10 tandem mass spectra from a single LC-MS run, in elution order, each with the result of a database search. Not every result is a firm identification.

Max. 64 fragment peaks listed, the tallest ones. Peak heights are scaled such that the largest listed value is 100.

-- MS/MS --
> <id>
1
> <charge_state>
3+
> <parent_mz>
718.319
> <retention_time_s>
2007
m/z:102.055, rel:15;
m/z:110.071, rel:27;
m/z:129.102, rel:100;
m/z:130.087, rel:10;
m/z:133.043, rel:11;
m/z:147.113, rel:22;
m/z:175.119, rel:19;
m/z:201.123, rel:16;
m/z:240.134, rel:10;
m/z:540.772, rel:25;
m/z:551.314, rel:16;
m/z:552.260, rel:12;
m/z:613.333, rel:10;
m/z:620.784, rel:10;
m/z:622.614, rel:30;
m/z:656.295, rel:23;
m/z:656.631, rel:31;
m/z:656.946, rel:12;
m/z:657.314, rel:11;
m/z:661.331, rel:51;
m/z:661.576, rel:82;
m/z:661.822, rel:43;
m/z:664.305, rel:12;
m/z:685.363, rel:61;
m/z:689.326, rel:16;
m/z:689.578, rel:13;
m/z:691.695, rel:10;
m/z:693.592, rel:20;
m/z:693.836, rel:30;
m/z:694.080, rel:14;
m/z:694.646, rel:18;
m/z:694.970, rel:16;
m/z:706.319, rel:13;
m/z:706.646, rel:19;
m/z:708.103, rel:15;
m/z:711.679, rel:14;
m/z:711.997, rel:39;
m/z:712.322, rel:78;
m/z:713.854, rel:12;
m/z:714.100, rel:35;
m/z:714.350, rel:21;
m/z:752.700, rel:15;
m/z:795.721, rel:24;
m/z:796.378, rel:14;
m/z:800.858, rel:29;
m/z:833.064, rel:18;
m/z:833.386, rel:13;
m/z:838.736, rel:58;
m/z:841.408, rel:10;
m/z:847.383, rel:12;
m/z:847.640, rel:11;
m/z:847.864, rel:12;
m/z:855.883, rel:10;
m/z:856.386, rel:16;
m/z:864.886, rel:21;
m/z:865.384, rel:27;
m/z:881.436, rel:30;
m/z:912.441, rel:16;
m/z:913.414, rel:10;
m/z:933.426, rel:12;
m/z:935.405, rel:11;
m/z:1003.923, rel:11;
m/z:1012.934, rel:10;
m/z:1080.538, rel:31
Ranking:
1. AN[+0.9840]THQC[+57.0215]LSC[+57.0215]PAASRPGC[+57.0215]HK (confidence 0.90)
2. ANTHQ[+0.9840]C[+57.0215]LSC[+57.0215]PAASRPGC[+57.0215]HK (confidence 0.05)
Same sequence; the site is what is uncertain.
Annotated peaks (first sequence):
129.102 y1-H2O
712.322 precursor-H2O+++
656.631 y17+++ 13C
1080.538 y10
622.614 y16+++
800.858 y14++
110.071 imm. H
865.384 y15++ 13C
540.772 y10++
656.295 y17+++
147.113 y1
864.886 y15++
856.386 y15-NH3++
912.441 y8
933.426 y16++
664.305 y12++
133.043 imm. C(cam)
1003.923 b18++
935.405 b17++
240.134 int PAA
130.087 y1-NH3
855.883 y15-H2O++
620.784 y11++
841.408 y7

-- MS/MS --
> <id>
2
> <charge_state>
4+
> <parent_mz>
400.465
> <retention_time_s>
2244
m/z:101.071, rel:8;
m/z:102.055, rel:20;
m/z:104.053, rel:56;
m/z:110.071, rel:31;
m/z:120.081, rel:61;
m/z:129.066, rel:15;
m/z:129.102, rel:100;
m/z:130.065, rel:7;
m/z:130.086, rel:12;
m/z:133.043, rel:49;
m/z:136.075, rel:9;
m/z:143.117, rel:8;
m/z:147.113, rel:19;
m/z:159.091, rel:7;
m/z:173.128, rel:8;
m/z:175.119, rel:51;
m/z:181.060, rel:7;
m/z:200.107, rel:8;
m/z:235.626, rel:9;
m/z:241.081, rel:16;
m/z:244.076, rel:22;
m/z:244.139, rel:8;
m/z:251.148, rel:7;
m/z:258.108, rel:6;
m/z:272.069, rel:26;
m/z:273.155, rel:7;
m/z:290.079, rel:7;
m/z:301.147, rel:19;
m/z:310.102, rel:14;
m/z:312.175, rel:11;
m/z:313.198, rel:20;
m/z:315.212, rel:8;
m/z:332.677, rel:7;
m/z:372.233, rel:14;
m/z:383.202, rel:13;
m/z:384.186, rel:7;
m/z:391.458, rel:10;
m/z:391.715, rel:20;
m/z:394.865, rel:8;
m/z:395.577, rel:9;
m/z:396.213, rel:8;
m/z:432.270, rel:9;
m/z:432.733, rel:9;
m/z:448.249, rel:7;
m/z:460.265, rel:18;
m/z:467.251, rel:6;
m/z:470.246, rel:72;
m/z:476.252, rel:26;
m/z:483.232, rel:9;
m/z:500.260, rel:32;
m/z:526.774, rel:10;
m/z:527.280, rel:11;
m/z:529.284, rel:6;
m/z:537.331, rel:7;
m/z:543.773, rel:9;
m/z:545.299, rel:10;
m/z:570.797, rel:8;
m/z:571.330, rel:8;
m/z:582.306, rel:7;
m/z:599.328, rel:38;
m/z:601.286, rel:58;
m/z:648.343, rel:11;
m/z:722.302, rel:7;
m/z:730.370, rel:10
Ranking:
1. RVGFSTSSLHSHGVK (confidence 0.99)
Termini: one end was not made by the enzyme
Annotated peaks:
129.102 y1-H2O
120.081 b2-NH3++
110.071 imm. H
476.252 y9++
313.198 b3
147.113 y1
460.265 b4
130.086 y1-NH3
648.343 b6
527.280 y10++ 13C
526.774 y10++
432.733 y8++
432.270 a4
396.213 precursor-NH3++++
332.677 y6++
467.251 y9-H2O++
529.284 b5-H2O

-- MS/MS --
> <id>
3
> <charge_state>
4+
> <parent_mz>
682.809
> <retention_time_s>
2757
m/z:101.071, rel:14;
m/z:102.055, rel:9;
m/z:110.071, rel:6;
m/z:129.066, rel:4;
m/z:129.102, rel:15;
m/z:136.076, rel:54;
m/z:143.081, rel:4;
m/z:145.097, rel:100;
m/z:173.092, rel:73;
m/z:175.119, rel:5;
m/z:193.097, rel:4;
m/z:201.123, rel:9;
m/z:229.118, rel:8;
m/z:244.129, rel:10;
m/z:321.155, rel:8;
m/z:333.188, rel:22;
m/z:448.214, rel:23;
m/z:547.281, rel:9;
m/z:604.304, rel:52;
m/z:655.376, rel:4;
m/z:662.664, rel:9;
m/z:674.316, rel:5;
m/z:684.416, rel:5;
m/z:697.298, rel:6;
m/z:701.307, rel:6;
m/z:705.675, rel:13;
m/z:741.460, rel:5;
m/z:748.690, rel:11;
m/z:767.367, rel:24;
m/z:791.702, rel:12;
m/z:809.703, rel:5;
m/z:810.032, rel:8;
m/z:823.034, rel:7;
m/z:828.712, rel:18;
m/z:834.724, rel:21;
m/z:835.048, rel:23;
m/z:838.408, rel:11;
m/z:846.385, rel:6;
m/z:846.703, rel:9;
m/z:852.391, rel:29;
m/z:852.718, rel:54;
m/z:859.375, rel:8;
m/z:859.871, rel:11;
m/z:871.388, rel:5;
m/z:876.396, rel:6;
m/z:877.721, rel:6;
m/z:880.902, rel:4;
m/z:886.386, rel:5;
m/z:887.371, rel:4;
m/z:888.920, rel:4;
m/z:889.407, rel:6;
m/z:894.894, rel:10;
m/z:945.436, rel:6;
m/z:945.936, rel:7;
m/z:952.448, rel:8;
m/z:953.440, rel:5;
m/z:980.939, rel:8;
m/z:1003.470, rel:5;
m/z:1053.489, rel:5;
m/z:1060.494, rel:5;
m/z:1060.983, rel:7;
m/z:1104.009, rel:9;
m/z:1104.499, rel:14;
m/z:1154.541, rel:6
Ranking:
1. TAAGGYSDDIN[+0.9840]KQHDTTNAYGVDTGR (confidence 0.60)
2. TAAGGYSDDINKQHDTTNAYGVDTGR via the M+1 peak (confidence 0.20)
3. TAAGGYSDDINKQ[+0.9840]HDTTNAYGVDTGR (confidence 0.15)
Annotated peaks (first sequence):
145.097 a2
173.092 b2
136.076 imm. Y
852.718 y24+++
604.304 y6
767.367 y7
448.214 y4
333.188 y3
1104.499 y20++
101.071 imm. Q
838.408 y8
244.129 b3
201.123 int DI-CO
547.281 y5
810.032 y22+++
952.448 y9
229.118 int DI
1060.983 y19++
945.936 y17++
876.396 y25+++
889.407 y16++
1154.541 y11
110.071 imm. H
1003.470 y18++
175.119 y1
1053.489 y10
143.081 int AA
129.066 int AG
880.902 y16-NH3++

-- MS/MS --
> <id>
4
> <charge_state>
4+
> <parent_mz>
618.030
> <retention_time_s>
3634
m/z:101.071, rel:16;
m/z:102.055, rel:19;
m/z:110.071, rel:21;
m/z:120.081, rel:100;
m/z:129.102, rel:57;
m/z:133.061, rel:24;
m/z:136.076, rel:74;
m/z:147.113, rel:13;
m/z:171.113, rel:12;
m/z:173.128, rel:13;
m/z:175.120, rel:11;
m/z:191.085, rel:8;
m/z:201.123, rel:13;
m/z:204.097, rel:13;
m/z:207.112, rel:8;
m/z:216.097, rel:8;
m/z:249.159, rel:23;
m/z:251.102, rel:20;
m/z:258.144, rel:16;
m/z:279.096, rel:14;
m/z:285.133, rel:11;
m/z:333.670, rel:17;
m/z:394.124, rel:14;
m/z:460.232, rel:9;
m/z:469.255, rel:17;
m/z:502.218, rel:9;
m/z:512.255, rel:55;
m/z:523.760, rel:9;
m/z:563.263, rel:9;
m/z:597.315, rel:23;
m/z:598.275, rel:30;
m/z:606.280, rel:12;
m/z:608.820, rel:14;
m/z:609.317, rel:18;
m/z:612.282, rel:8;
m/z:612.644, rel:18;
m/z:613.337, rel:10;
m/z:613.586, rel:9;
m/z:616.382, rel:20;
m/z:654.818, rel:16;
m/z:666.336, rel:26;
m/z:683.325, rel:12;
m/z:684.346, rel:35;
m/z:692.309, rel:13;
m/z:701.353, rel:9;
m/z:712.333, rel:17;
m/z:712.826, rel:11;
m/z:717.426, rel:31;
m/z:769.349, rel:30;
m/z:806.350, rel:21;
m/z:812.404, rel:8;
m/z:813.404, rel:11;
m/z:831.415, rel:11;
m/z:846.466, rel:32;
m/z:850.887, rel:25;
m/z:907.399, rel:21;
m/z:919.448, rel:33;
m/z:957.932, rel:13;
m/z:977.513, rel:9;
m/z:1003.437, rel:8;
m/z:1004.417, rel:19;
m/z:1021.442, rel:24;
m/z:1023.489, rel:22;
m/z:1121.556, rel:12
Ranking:
1. IYDYDVYNDLGDPDKGENHAR (confidence 0.90)
Annotated peaks:
136.076 imm. Y
512.255 y9++
598.275 y11++
769.349 b6
850.887 y15++
249.159 a2
1023.489 y9
110.071 imm. H
102.055 imm. E
712.333 y13++
654.818 y12++
394.124 int DYD
957.932 y17++
683.325 y6
175.120 y1

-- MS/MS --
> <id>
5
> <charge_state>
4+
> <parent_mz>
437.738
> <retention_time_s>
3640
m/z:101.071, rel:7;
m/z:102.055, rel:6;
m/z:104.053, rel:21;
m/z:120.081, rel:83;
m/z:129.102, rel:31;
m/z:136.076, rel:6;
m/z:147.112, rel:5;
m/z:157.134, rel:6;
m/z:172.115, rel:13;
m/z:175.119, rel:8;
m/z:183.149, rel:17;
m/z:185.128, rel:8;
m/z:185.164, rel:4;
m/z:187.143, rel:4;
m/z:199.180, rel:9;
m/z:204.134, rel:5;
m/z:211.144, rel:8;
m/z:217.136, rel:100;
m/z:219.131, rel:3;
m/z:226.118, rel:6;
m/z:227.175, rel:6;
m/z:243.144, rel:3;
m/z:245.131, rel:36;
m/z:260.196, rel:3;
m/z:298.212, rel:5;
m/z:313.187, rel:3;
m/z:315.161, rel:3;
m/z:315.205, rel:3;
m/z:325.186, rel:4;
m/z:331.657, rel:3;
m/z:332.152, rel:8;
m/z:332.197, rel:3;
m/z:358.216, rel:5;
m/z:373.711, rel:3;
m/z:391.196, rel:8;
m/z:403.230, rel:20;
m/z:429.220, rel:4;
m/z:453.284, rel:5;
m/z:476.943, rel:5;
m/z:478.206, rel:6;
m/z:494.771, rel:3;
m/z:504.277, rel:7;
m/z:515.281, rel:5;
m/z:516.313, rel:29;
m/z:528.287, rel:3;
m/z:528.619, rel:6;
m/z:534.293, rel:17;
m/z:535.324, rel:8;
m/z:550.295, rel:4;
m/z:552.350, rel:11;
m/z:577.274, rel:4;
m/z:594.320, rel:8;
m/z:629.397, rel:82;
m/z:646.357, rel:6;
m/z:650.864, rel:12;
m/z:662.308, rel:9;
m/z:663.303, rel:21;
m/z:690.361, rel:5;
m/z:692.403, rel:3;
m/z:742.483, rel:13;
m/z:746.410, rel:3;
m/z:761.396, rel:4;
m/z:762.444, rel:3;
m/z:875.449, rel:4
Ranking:
1. FGN[+0.9840]KLAQIENKLSER (confidence 0.90)
Annotated peaks:
120.081 imm. F
534.293 y14+++
650.864 y11++
594.320 y10++
175.119 y1
391.196 y3
504.277 y4
101.071 imm. Q
102.055 imm. E
515.281 y13+++
476.943 y12+++
429.220 y7-H2O++
875.449 y7
550.295 y9-NH3++
746.410 y6
373.711 y6++
313.187 int LAQ
494.771 y8++

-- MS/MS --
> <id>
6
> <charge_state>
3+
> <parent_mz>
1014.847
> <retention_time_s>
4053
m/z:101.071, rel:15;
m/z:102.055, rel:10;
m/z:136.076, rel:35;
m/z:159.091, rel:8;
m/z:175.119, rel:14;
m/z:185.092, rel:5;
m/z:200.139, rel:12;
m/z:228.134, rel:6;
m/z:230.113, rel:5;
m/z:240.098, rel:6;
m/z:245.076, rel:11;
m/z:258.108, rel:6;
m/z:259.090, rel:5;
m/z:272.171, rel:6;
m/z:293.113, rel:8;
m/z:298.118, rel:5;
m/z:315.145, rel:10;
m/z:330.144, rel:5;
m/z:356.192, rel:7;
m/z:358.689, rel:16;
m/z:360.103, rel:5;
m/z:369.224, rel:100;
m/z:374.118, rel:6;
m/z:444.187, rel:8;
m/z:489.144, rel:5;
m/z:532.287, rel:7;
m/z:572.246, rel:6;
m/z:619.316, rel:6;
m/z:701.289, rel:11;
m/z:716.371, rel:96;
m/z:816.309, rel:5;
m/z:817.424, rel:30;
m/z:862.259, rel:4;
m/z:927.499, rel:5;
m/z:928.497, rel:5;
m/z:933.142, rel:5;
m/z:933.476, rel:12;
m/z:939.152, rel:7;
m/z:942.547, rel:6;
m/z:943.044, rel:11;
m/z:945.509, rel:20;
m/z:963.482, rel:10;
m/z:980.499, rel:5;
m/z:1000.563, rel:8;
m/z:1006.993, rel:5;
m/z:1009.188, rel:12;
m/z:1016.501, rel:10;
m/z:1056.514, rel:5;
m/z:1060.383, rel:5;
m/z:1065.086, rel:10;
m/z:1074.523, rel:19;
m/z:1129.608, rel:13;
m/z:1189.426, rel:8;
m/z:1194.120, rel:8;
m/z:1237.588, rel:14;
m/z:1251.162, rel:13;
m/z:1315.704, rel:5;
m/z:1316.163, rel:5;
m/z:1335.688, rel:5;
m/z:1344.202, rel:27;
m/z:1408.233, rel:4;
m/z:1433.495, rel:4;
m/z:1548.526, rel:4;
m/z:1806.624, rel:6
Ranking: no reliable match

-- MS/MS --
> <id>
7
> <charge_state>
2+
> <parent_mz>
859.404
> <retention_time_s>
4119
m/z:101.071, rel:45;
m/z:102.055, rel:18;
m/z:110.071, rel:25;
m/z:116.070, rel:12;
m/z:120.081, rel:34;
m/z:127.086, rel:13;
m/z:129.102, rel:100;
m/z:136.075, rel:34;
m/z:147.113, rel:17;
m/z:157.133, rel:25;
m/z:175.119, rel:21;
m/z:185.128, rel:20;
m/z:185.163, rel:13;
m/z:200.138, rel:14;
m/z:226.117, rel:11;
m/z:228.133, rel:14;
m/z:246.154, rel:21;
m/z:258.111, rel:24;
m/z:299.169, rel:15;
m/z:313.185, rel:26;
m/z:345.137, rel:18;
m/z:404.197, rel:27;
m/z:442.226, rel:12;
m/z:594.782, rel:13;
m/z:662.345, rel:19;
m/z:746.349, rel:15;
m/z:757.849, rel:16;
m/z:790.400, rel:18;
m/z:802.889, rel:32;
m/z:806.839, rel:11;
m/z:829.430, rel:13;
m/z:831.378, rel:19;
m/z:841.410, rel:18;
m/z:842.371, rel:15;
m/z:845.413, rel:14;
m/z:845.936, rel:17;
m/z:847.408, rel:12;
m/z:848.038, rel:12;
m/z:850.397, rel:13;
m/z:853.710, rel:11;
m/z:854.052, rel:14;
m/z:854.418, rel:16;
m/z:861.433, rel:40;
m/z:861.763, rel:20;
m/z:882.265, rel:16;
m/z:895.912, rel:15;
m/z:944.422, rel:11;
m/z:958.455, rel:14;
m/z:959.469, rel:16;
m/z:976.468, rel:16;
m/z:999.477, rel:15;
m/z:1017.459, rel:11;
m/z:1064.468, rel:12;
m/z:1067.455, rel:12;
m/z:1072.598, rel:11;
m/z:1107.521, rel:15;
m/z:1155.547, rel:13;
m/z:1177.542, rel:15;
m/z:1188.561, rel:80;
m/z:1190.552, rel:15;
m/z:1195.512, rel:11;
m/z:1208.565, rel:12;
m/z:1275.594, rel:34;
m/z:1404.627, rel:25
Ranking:
1. AIQESPN[+0.9840]WQTLSDAR via the M+1 peak (confidence 0.90)
Annotated peaks:
1188.561 y10
101.071 imm. Q
1275.594 y11
313.185 b3
1404.627 y12
157.133 a2
246.154 y2
175.119 y1
185.128 b2
662.345 y6
102.055 imm. E
790.400 y7
345.137 int QES
959.469 y8-NH3
757.849 y13-H2O++
976.468 y8
958.455 y8-H2O
850.397 precursor-NH3++
594.782 y10++
442.226 b4

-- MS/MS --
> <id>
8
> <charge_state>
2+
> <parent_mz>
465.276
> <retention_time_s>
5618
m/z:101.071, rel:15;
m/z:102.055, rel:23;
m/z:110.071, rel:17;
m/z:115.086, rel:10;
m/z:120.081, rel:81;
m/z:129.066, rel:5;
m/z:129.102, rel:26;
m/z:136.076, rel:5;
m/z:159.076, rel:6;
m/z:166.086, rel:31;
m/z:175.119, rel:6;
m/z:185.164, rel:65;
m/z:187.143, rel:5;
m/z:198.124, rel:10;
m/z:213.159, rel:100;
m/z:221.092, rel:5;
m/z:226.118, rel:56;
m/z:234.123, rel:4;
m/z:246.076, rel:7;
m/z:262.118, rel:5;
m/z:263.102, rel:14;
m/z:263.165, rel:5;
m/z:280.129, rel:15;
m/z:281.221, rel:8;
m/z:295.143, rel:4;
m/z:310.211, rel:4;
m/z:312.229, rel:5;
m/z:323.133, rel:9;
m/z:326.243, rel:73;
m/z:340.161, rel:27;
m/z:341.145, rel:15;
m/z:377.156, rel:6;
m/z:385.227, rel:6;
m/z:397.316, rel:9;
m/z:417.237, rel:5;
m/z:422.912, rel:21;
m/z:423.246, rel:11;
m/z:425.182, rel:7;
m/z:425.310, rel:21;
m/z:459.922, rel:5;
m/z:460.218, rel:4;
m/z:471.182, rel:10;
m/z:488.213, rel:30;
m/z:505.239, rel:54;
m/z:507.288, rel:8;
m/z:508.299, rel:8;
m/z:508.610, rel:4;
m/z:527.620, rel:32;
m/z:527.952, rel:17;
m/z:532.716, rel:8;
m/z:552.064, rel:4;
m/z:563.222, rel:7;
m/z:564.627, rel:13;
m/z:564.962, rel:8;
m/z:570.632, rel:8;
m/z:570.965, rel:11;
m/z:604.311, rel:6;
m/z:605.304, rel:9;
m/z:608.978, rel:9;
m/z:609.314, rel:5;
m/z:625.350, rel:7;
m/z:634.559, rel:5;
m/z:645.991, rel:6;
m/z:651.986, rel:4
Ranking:
1. VLIVPQNF (confidence 0.95)
Termini: one end was not made by the enzyme
Annotated peaks:
213.159 b2
120.081 imm. F
326.243 b3
185.164 a2
226.118 int PQ
505.239 y4
166.086 y1
488.213 y4-NH3
340.161 int PQN
425.310 b4
280.129 y2
101.071 imm. Q
263.102 y2-NH3
198.124 int PQ-CO
397.316 a4
604.311 y5
262.118 y2-H2O
310.211 int IVP

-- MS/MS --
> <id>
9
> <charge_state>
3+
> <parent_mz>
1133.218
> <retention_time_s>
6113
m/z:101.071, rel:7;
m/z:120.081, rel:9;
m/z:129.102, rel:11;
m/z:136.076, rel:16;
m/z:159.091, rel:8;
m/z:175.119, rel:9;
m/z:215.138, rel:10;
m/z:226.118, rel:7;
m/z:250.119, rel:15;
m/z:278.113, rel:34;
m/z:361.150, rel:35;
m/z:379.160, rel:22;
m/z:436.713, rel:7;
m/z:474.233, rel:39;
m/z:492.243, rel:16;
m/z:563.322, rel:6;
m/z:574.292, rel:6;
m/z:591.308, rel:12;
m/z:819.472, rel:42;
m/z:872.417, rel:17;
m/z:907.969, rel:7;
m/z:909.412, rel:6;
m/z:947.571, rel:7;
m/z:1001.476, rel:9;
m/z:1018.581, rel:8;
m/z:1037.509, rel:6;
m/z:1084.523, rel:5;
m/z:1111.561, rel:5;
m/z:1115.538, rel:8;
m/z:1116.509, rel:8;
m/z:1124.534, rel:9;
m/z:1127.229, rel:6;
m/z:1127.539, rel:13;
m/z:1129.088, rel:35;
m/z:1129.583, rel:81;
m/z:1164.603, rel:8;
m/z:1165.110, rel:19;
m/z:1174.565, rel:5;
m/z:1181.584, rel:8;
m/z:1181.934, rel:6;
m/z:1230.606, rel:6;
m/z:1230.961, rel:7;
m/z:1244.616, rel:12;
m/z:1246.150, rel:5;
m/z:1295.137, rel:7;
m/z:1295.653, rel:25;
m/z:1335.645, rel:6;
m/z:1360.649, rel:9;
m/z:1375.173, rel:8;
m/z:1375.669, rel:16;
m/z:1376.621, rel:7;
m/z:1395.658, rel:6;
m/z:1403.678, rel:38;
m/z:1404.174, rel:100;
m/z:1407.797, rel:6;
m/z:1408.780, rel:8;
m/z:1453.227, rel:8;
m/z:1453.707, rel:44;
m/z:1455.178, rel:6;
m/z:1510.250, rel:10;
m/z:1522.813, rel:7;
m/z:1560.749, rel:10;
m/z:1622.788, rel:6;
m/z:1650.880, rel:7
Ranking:
1. NYTLVGC[+57.0215]TC[+57.0215]APAFQYQDFELAKPSYLLAR via the M+1 peak (confidence 0.95)
Annotated peaks:
1404.174 y24++ 13C
1129.583 y19++ 13C
819.472 y7
474.233 b4-H2O
1403.678 y24++
1129.088 y19++
361.150 b3-H2O
278.113 b2
379.160 b3
1165.110 y20++ 13C
1375.669 y23++ 13C
492.243 b4
136.076 imm. Y
250.119 a2
591.308 b5
1244.616 y21++
215.138 int TL
175.119 y1
120.081 imm. F
1375.173 y23++
1164.603 y20++
947.571 y8
1522.813 y13
1295.137 y22++
101.071 imm. Q
1650.880 y14
563.322 a5
574.292 b5-NH3
1407.797 y12
909.412 b8

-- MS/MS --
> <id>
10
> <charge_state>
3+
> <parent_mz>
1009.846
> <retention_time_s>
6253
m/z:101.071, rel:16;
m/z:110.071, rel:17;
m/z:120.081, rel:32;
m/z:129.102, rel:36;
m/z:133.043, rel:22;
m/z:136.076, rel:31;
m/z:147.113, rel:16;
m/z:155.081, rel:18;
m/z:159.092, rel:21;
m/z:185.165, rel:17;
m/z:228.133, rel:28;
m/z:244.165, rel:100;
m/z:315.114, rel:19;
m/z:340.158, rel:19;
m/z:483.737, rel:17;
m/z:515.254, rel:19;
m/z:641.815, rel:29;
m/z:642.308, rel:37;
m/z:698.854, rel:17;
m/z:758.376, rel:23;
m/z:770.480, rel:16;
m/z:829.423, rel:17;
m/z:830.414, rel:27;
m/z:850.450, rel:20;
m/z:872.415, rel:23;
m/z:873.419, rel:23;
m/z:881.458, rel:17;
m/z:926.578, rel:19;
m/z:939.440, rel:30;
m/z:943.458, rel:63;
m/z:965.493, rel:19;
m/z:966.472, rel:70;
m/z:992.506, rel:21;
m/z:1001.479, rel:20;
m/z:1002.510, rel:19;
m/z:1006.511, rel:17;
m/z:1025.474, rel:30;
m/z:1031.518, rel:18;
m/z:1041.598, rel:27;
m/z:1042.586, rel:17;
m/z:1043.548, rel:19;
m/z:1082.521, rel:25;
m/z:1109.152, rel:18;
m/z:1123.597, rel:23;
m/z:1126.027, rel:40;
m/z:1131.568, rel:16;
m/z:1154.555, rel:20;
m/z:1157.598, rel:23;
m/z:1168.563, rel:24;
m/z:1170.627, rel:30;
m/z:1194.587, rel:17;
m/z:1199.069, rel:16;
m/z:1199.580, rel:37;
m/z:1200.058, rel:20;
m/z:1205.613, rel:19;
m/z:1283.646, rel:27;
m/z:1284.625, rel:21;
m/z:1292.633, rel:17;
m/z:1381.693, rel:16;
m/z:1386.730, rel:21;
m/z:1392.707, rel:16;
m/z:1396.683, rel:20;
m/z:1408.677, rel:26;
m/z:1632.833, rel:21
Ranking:
1. FRLPEDANPNQISC[+57.0215]TLEN[+0.9840]GVLNVTVPK via the M+1 peak (confidence 0.70)
2. FRLPEDANPNQ[+0.9840]ISC[+57.0215]TLEN[+0.9840]GVLNVTVPK (confidence 0.15)
The 1 Da shift has two readings: isotope or deamidation.
Annotated peaks (first sequence):
244.165 y2
943.458 b8
129.102 y1-H2O
120.081 imm. F
1170.627 y11
641.815 b11++
1041.598 y10
872.415 b15++
758.376 b6
133.043 imm. C(cam)
1154.555 b10
926.578 y9
829.423 b7
770.480 y7
147.113 y1
101.071 imm. Q

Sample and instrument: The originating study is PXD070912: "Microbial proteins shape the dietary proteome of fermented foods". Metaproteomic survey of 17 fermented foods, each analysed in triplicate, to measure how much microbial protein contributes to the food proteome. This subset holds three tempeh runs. Sample details: material: tempeh; extract: SDS lysate, S-Trap tryptic peptides. The proteins had been digested by trypsin. Mass spectrometer Orbitrap Exploris 480, fragmentation HCD.